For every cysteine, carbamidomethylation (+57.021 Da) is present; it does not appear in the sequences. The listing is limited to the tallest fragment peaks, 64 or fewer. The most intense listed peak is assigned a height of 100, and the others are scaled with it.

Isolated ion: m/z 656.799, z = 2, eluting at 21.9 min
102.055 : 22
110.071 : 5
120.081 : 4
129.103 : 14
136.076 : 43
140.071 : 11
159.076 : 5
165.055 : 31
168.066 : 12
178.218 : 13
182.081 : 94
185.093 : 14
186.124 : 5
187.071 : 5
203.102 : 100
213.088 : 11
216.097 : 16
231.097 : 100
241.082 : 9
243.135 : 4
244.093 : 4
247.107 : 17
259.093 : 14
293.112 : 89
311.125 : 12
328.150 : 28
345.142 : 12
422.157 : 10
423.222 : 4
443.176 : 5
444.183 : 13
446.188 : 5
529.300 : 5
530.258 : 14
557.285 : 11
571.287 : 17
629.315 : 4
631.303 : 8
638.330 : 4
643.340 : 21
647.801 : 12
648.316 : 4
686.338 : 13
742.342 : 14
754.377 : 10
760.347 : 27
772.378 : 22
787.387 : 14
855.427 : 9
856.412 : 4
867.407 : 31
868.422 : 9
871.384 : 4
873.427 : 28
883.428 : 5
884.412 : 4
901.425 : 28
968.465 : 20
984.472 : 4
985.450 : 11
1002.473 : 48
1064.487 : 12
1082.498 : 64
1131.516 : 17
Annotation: 102.055 is E immonium; 136.076 is Y immonium; 159.076 is int TG; 182.081 is y1; 186.124 is int GK; 203.102 is a2; 213.088 is b2-H2O; 216.097 is int NT; 231.097 is b2; 241.082 is int EE-H2O; 243.135 is int EI; 244.093 is int EN; 259.093 is int EE; 293.112 is y2-H2O; 311.125 is y2; 345.142 is b3; 422.157 is y3-H2O; 446.188 is b4; 631.303 is b6; 742.342 is b7-H2O; 760.347 is b7; 855.427 is b8-H2O; 856.412 is b8-NH3; 867.407 is y7; 868.422 is y7 13C; 873.427 is b8; 968.465 is y8; 985.450 is b9-NH3; 1002.473 is b9; 1064.487 is y9-H2O; 1082.498 is y9; 1131.516 is b10
Likeliest peptide: TENTGKEIEEY - 99%
Modifications: none; Elemental formula: C55H85N13O24; Explained intensity: 70%; Backbone bonds with an ion: 8 of 10; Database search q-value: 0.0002; Order taken from the database: T1-E2, G5-K6

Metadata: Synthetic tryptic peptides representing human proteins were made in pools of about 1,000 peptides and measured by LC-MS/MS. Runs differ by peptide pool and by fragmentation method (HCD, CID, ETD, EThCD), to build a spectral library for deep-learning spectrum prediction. Recorded for this sample: run type: standard; material: synthetic tryptic peptide pool. Mass spectrometer Orbitrap Fusion ETD, fragmentation HCD. Sample: chemically synthesised peptides.